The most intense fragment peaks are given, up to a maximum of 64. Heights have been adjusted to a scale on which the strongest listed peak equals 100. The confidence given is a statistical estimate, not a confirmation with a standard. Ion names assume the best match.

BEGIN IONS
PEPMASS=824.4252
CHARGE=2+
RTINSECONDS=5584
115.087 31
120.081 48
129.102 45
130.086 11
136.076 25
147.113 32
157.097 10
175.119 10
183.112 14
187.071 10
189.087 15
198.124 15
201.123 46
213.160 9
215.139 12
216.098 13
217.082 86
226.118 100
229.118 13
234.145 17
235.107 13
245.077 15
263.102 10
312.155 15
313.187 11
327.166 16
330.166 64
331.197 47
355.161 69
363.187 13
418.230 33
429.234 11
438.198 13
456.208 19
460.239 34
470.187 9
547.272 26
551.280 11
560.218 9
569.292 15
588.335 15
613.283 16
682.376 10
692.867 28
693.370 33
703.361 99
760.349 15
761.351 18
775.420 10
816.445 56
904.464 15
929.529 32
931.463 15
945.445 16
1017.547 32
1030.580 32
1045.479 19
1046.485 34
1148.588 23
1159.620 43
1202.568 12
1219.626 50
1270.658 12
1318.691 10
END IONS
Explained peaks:
- y1, 147.113
- y6, 775.420
- y7, 904.464
- y8, 1017.547
- y9, 1148.588
- y10, 1219.626
- y11, 1318.691
- b2, 217.082
- b3, 330.166
- b4, 429.234
- y1-H2O, 129.102
- y1-NH3, 130.086
- b3-H2O, 312.155
- a2, 189.087
Proposed peptide: SELVAMLEEEELKK
Confidence: confident, 99%
Modifications: none
Calculated mass: 1646.8437 Da
Precursor error: -4.8 ppm
Matched intensity: 25%
Bonds covered: 8 of 13
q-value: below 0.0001
Probable co-eluting peptide: EVTNGVDAVFSYTDK (2+), giving b2 229.118, y3 363.187, y5 613.283, y6 760.349, y9 1045.479

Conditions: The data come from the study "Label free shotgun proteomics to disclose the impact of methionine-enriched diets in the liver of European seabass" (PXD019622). organism=Dicentrarchus labrax. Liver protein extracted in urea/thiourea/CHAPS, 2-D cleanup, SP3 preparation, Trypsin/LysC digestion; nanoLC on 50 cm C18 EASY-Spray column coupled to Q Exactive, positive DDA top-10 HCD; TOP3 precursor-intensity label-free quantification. Proteolytic enzyme: trypsin. Recorded on Q Exactive.